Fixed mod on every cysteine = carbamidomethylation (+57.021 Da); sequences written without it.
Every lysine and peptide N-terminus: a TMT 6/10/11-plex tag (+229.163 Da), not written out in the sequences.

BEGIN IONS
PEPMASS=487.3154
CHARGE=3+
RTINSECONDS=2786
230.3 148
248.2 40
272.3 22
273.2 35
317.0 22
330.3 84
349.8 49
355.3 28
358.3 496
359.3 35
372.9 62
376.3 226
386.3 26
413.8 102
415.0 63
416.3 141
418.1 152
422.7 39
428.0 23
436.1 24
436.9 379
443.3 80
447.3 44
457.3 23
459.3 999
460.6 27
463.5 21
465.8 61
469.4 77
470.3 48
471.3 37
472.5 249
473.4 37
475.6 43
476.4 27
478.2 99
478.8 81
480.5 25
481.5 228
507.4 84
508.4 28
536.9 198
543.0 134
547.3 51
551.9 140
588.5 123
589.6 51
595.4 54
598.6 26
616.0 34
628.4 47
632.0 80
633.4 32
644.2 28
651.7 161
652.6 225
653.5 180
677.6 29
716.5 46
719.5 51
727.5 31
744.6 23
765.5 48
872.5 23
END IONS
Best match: RTGTVQVLK
Posterior probability: 0.70
Could also be: RSTVAQLVK (0.20)
Measured neutral mass: 1458.924 Da
Peak labels, assuming the first:
358.3,a1 or y1-H2O
372.9,b5++
376.3,y1
386.3,b1
436.9,b6++
481.5,precursor-H2O+++
543.0,b8++
588.5,y3
589.6,y3 isotope
716.5,y4
744.6,b5
872.5,b6

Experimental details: Sample species: Homo sapiens. The digest was prepared with trypsin. Instrument = Orbitrap Fusion Lumos; fragmentation = CID. Fragment masses are of low resolution, good to about 0.5 m/z.